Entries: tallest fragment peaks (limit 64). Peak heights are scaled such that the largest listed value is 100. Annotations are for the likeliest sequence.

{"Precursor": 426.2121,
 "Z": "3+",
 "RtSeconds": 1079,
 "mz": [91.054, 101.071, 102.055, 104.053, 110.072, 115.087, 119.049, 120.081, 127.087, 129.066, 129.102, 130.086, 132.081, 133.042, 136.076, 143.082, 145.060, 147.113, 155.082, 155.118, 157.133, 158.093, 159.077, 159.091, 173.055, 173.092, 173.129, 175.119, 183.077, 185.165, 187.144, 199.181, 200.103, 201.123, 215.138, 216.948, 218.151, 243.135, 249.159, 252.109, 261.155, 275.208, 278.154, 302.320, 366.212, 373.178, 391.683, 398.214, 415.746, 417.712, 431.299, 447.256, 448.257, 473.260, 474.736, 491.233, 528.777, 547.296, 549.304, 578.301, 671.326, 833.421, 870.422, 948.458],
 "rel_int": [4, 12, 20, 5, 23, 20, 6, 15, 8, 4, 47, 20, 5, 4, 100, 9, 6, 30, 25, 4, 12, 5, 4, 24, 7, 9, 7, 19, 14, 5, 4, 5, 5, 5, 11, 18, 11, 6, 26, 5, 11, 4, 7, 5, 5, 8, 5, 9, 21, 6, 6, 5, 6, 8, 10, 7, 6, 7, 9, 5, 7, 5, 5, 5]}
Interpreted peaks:
147.11 → y_1 +K
275.21 → y_2 +K
431.30 → y_4 +GV
948.46 → y_9
474.74 → y_9^2
143.08 → b_2 +AA
129.10 → y_1-18
130.09 → y_1-17
115.09 → a_2
102.06 → imm. E
159.09 → imm. W
Best candidate: AAWDGDTEGVKK - 0.99
Mass error: +3.9 ppm
Explained intensity: 26%
Backbone bonds with an ion: 5 of 11
Species: Giardia duodenalis
Neutral mass: 1275.614 Da
Stretches of unproven order: D4-E8, G9-V10

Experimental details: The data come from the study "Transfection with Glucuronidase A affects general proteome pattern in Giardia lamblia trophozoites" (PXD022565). The sample derives from Giardia duodenalis assemblage B. Cleaved with trypsin. Peptides were fragmented with HCD and the spectra were recorded on Q Exactive HF.